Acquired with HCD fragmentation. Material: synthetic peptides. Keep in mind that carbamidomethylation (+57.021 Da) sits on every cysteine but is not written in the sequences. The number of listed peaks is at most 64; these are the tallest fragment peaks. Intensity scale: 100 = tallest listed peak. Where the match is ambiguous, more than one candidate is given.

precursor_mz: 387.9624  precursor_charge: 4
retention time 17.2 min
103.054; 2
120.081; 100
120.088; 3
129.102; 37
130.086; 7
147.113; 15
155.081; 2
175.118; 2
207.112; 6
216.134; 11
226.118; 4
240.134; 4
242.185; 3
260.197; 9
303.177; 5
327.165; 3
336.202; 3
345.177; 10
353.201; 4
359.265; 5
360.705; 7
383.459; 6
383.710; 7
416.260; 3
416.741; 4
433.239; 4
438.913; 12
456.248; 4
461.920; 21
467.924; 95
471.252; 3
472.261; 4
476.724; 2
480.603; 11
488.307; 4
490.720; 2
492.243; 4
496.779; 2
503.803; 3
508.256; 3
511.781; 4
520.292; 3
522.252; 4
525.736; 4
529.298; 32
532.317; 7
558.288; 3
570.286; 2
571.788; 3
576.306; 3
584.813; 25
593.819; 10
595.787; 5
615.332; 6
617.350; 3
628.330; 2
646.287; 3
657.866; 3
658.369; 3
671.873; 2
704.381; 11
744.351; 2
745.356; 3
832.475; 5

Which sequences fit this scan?
FSKEPQKSEEVLK - high

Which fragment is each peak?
{"y1": 147.113, "y2": 260.197, "y3": 359.265, "y4": 488.307, "y5": 617.350, "y6": 704.381, "y7": 832.475, "y7++": 416.741, "y9++": 529.298, "y9+++": 353.201, "y10++": 593.819, "y11++": 657.866, "y11+++": 438.913, "y12+++": 467.924, "b4": 492.243, "b10++": 595.787, "y1-H2O": 129.102, "y1-NH3": 130.086, "y2-H2O": 242.185, "y8-NH3++": 472.261, "y9-H2O++": 520.292, "y10-H2O++": 584.813, "a2": 207.112, "prec-H2O++++": 383.459, "int. SK": 216.134, "int. PQ": 226.118, "int. SKE-H2O": 327.165, "int. SKE": 345.177, "int. PQKSE": 570.286, "Imm-F": 120.081, "prec-H2O++++ isotope": 383.710, "y11++ isotope": 658.369}

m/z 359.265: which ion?
You are looking at y3 at m/z 359.265, which corresponds to the last 3 residues (VLK), charge 1+.

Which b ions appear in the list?
b4 and b10.